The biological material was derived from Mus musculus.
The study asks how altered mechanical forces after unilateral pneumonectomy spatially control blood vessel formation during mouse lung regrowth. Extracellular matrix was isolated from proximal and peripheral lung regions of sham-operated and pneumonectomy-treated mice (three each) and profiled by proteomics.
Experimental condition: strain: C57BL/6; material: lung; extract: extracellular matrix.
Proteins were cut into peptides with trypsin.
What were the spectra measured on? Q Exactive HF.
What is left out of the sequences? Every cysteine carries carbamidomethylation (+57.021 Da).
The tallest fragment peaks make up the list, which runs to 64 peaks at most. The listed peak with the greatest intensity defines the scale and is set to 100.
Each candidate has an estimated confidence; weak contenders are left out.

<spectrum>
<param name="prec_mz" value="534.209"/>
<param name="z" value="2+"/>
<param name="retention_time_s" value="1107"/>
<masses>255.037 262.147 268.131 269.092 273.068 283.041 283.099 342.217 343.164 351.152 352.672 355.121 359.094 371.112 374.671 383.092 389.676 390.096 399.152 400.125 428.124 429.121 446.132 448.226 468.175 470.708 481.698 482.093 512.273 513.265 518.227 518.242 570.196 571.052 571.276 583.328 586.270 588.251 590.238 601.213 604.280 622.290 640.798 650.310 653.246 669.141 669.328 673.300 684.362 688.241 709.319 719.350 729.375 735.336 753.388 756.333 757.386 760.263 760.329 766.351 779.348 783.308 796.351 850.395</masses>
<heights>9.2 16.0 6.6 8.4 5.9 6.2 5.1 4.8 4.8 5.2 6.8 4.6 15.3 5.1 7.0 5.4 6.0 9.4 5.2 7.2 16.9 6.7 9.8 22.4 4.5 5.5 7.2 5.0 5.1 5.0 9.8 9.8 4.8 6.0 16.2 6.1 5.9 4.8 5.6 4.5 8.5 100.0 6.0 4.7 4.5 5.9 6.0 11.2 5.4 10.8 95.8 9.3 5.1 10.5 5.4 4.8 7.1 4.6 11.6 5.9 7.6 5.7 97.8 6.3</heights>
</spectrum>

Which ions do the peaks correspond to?
y2 +SR 262.15, y3 +W 448.23, y4++ +S 268.13, y5 +S 622.29, y6 +S 709.32, y7 +S 796.35, b3 +[Gln->pyro-Glu]-QCS 359.09, b4 +S 446.13, y4-NH3 518.23, y5-H2O 604.28, y7-H2O++ 389.68, b2-NH3 255.04, b4-H2O 428.12

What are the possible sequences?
{"[Gln->pyro-Glu]-QCSSSSWSR": "99%"}

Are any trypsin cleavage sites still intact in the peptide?
Missed sites: 0.

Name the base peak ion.
The peak at m/z 622.290 is y5: the last 5 residues (SSWSR), charge 1+.

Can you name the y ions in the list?
y2, y3, y4, y5, y6 and y7.

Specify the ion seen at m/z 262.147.
At m/z 262.147 the ion is y2, which denotes the last 2 residues (SR), charge 1+.